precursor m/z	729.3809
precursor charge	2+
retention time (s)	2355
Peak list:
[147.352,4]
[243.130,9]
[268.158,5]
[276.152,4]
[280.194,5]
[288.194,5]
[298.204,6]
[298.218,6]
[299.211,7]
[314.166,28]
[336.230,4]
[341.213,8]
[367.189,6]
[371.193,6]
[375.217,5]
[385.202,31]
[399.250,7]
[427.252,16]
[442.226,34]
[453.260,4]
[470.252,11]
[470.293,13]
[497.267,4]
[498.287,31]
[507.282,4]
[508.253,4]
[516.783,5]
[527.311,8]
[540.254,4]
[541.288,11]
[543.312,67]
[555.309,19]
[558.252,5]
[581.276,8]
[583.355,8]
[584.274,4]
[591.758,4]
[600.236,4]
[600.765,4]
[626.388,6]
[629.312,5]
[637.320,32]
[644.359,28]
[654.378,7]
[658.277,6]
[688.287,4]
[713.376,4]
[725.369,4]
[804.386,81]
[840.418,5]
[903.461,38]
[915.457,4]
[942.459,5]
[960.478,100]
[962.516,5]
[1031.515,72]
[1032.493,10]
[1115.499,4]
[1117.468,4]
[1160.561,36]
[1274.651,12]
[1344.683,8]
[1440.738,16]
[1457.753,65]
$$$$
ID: IALEAGVC(cam)TPAVEK [near certain, 99%]
PTMs: carbamidomethylation on C8 | Calculated mass: 1456.7596 Da | Precursor error: -8.4 ppm | Share of listed intensity explained: 66% | Cleavages seen: 11 of 13 | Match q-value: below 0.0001 | Observed mass: 1456.747 Da | Order taken from the database: P10-A11, E13-K14
Peak identities:
- y9, 960.478
- y7, 804.386
- y10, 1031.515
- y5, 543.312
- p, 1457.753
- y8, 903.461
- y11, 1160.561
- y12++, 637.320
- b5, 498.287
- y6, 644.359
- b6, 555.309
- b4, 427.252
- a5, 470.293
- y13, 1344.683
- b7, 654.378
- a7, 626.388
- b3, 298.218
- internal LEAG, 371.193
- y3, 375.217
- y9-H2O, 942.459
- b9, 915.457
- y2, 276.152

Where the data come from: enzyme=trypsin.